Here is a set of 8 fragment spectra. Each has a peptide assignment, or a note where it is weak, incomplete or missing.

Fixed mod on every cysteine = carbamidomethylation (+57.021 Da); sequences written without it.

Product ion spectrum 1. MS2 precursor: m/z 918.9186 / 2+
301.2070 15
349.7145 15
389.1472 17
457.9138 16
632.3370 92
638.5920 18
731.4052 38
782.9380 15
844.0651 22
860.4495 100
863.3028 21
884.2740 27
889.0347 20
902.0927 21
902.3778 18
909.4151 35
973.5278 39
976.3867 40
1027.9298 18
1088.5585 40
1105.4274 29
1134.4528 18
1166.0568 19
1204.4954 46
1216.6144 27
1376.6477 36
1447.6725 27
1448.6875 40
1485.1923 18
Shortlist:
* CVEACQDIEVNETIR via the M+1 peak (0.99)
Bonds covered: 8 of 14
Source protein: Putative formate dehydrogenase SAV2309 (SAV2309, Q931G2)
Taxon: Staphylococcus aureus
Explained peaks: y7 860.45 | y5 632.34 | b10 1204.50 | y9 1088.56 | y12 M+1 1448.69 | b8 976.39 | y8 973.53 | y6 731.41 | y11 1376.65 | parent-H2O(2+) 909.42 | b9 1105.43 | y10 1216.61 | y12 1447.67 | b7 863.30 | b3 389.15

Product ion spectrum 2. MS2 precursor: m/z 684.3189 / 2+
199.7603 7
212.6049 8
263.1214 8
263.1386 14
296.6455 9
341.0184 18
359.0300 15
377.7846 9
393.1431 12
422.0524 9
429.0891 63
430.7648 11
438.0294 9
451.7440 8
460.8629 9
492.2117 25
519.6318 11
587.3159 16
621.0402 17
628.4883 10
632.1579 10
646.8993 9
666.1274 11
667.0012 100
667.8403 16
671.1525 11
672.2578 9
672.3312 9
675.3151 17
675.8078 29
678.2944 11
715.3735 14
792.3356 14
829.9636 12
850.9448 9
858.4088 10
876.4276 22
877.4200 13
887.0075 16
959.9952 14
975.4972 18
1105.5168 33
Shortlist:
* IFDSLNWVDQM (0.85)
Error: +0.4 ppm
Bonds covered: 4 of 10
Source protein: Pyruvate carboxylase (pycA, A0A0H3JRU9)
Taxon: Staphylococcus aureus
Explained peaks: parent-NH3(2+) 675.81 | y4 492.21 | b7 876.43 | b8 975.50 | parent-H2O(2+) 675.32 | y6 792.34 | y3 393.14 | y5 678.29 | b7-H2O 858.41 | b6-H2O 672.33

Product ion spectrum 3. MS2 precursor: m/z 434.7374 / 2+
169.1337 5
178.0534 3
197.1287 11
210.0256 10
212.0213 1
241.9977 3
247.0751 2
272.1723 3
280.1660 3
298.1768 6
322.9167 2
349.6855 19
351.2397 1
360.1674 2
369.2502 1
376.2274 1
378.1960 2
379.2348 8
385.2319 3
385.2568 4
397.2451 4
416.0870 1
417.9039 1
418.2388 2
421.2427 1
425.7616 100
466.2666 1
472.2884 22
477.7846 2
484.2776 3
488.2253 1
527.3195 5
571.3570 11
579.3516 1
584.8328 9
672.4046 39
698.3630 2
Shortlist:
* LGPLQFGH (0.70)
Explained peaks: y6(2+) 349.69 | y6 698.36 | y3 360.17 | y7(2+) 378.20 | y4 488.23

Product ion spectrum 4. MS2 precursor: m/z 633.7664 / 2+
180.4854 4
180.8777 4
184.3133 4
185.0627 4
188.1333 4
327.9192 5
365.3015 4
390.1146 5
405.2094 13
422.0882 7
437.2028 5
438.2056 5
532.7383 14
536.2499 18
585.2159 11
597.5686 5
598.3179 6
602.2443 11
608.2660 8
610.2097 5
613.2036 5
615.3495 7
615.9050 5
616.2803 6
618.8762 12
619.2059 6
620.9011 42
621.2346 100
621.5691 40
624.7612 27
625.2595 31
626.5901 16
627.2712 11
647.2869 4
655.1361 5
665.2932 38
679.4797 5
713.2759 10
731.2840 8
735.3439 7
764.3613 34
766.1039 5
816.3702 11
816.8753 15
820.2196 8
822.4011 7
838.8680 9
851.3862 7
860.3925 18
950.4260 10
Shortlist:
* SDNGEVEMTER (0.99)
Error: -0.9 ppm
Bonds covered: 6 of 10
Explained peaks: y5 665.29 | y6 764.36 | parent-NH3(2+) 625.26 | parent-H2O(2+) 624.76 | y4 536.25 | y9(2+) 532.74 | y3 405.21 | b6 602.24 | b6-NH3 585.22 | y8 950.43 | b7-H2O 713.28 | b7 731.28 | y5-H2O 647.29

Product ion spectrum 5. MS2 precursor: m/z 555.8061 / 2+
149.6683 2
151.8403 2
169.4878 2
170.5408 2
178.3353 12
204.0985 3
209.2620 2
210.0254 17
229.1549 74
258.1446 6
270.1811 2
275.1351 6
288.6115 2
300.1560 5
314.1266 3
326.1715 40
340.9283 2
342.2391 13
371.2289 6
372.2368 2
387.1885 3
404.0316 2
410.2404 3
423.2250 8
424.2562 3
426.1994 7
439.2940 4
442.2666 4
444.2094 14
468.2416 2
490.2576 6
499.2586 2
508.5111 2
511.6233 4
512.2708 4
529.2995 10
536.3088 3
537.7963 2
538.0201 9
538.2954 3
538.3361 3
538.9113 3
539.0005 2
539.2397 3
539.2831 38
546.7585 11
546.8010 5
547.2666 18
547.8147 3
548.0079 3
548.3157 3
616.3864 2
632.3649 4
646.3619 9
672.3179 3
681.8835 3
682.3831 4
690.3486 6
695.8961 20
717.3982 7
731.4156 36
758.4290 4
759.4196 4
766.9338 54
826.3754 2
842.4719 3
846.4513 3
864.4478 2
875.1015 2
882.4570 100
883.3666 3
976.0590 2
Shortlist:
* IADTGVDPLPL (0.55)
Explained peaks: b9 882.46 | y2 229.15 | int. DPL 326.17 | b6-H2O 539.28 | y3 342.24 | int. DPLP 423.23 | int. TGV 258.14 | b3 300.16 | parent-H2O(2+) 546.80 | y4 439.29 | y5-H2O 536.31 | b7 672.32 | b9-H2O 864.45

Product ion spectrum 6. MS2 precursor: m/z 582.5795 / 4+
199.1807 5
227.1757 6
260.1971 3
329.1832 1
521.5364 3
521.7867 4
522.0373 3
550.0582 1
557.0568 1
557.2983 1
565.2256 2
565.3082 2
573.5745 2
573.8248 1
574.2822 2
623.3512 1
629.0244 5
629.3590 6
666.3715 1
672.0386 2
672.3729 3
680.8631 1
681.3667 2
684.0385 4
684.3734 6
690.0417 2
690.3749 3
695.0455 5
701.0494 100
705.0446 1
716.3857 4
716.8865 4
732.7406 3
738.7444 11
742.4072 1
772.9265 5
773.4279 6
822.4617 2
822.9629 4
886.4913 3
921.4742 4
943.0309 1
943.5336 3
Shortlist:
* ILSEIQVLADHIGIIHEGELK (0.99)
Error: -0.3 ppm
Bonds covered: 11 of 20
Source protein: Lantibiotic ABC transporter ATP-binding protein (bsaF, A0A0D1G9B8)
Taxon: Staphylococcus aureus
Explained peaks: y19(3+) 701.05 | y20(3+) 738.74 | y17(3+) M+1 629.36 | b2 227.18 | y14(2+) M+1 773.43 | y17(3+) 629.02 | a2 199.18 | y14(2+) 772.93 | y15(2+) M+1 822.96 | y13(2+) M+1 716.89 | y13(2+) 716.39 | b19(3+) M+1 690.37 | y16(2+) 886.49 | y17(2+) M+1 943.53 | y18(3+) M+1 672.37 | y2 260.20 | y15(2+) 822.46 | y18(3+) 672.04 | b19(3+) 690.04 | y12(2+) M+1 681.37 | y17(2+) 943.03 | y12(2+) 680.86 | y5-H2O 557.30 | y11(2+) 623.35

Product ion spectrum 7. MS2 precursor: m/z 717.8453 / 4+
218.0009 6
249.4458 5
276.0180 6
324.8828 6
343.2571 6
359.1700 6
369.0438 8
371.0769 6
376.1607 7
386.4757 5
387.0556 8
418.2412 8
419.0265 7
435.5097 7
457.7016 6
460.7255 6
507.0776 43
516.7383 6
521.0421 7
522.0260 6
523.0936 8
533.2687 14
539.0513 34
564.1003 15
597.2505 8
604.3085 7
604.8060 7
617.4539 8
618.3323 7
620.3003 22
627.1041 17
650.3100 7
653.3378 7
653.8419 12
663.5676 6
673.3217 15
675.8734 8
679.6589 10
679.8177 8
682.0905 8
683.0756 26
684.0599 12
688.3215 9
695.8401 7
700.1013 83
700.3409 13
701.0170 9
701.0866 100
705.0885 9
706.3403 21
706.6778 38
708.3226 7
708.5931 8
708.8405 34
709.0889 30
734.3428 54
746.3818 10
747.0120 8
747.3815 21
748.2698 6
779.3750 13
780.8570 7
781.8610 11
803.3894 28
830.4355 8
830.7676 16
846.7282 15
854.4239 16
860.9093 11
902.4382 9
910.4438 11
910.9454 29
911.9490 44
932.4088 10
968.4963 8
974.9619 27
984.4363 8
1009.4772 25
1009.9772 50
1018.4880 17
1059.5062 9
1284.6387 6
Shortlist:
* AGAIMQTTQGAYGHVAYVESVNSN(deam)GSVR (0.90)
Error: +0.4 ppm
Bonds covered: 10 of 27
Source protein: Staphylococcal secretory antigen ssaA2 (ssaA2, Q99RX4)
Taxon: Staphylococcus aureus
Explained peaks: y7 734.34 | b20-NH3(2+) 1009.98 | b19(2+) 974.96 | b20-H2O(2+) 1009.48 | y6 620.30 | b20(2+) 1018.49 | y5 533.27 | b16(2+) 779.38 | b18(2+) 910.44 | b17(2+) 860.91 | b9 902.44 | b21-NH3(2+) 1059.51 | y4 418.24 | y9(2+) 460.73 | y10-NH3(2+) 516.74

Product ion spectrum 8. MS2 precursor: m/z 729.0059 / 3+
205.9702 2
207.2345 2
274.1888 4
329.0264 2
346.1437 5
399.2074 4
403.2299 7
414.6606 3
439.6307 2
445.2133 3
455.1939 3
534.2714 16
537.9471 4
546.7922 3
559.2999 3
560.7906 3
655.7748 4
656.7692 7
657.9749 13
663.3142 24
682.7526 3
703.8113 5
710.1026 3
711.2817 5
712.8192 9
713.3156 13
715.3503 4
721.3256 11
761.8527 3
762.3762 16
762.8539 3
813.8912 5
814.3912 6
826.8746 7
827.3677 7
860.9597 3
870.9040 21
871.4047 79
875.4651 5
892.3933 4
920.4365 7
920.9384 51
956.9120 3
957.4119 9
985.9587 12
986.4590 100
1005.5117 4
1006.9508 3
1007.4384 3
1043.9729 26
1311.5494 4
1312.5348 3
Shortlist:
* VDMVDDEELLELVEMEVR and a sodium ion in place of a proton (+21.982 Da), position not fixed by the fragments (0.90)
Source protein: Elongation factor Tu (tuf, P64028)
Taxon: Staphylococcus aureus
Explained peaks: y5 663.31 | y14(2+) 870.90 | y6 762.38 | y4 534.27 | y16(2+) 985.96 | y15(2+) 920.44 | y3 403.23 | y7 875.47 | b3 346.14 | y2 274.19 | b4 445.21 | y9(2+) 559.30

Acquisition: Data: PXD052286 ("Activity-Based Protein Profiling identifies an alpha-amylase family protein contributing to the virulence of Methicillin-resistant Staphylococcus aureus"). Source species: Staphylococcus aureus. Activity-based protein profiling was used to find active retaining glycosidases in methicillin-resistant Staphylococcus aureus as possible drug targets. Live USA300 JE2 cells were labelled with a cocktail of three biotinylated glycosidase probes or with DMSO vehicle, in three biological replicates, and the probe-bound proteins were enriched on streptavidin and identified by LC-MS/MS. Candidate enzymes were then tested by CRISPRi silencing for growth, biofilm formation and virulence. Conditions of this sample: strain: USA300 JE2; material: cells; medium: tryptic soy agar with 100 mM MgCl2; time: 24 h growth; extract: streptavidin enrichment of probe-labelled proteins. The proteins had been digested by trypsin. These are CID spectra acquired on LTQ Orbitrap.